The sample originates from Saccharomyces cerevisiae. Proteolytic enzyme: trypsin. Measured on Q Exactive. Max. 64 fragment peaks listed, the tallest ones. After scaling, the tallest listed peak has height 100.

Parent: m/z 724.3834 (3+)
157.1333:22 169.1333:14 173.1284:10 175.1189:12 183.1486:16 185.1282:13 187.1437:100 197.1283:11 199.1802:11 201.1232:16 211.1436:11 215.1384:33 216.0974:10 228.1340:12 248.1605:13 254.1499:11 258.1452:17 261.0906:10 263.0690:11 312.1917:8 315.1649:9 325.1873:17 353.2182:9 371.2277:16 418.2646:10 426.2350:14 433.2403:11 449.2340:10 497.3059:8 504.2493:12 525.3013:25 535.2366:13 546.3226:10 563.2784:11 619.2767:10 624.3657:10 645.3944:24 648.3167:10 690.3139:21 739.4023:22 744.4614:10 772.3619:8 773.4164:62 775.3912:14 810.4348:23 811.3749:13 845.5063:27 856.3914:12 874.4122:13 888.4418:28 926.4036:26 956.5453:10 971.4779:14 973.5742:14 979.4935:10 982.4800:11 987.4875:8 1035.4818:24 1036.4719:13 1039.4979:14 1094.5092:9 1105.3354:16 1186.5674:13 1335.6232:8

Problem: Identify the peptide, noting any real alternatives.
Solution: ALMDNNIQANIQTVVQVATK [0.90]

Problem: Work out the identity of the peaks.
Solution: a2 = 157.1333 | b2 = 185.1282 | y4-NH3^2+ = 201.1232 | y2 = 248.1605 | y4 = 418.2646 | y5 = 546.3226 | y6 = 645.3944 | y7 = 744.4614 | b7 = 772.3619 | y8 = 845.5063 | y9-NH3 = 956.5453 | y9 = 973.5742

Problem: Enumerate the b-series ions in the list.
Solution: b2 and b7.